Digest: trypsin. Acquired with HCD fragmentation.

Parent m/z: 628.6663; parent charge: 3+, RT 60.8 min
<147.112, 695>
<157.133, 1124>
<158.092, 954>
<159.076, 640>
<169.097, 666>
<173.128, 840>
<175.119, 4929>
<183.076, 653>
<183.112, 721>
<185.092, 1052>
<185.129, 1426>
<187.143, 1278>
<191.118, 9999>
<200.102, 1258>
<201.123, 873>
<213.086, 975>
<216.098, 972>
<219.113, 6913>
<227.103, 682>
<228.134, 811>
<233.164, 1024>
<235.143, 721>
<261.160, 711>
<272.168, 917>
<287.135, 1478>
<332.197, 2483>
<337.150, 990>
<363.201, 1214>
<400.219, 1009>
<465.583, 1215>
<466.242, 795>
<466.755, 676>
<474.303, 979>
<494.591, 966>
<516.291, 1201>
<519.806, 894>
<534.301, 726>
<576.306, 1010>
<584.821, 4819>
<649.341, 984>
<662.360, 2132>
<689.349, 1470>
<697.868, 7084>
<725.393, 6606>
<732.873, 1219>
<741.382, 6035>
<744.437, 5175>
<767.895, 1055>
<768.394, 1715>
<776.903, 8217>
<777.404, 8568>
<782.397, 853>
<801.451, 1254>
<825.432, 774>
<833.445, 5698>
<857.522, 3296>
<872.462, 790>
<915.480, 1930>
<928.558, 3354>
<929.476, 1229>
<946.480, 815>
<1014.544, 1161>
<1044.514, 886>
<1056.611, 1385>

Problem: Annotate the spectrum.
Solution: a2 (191.12), y14++ isotope (777.40), y14++ (776.90), y12++ (697.87), b2 (219.11), y13++ (741.38), y15++ (833.45), y1 (175.12), y10++ (584.82), b3 (332.20), y6 (662.36), y8-NH3 (915.48), y14-NH3++ (768.39), y12-NH3++ (689.35), internal LA (185.13), y13-NH3++ (732.87), y9++ (516.29), y9-NH3 (1014.54), internal LA-CO (157.13), y14-H2O++ (767.90), internal SP (185.09), internal FL-CO (233.16), y10-NH3++ (576.31), y11++ (649.34), y1-NH3 (158.09), y4 (466.24), internal FL (261.16), internal PE (227.10), y8++ (466.76), internal AS (159.08)

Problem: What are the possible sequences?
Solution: AFLASPEHVNRPVFGSR
Conf.: 0.99
Likely also present: LSQALGNVTVVR (2+, m/z 628.87): b2 (201.12), b4 (400.22), y4 (474.30), y7 (744.44), y8 (857.52), y9 (928.56), y10 (1056.61)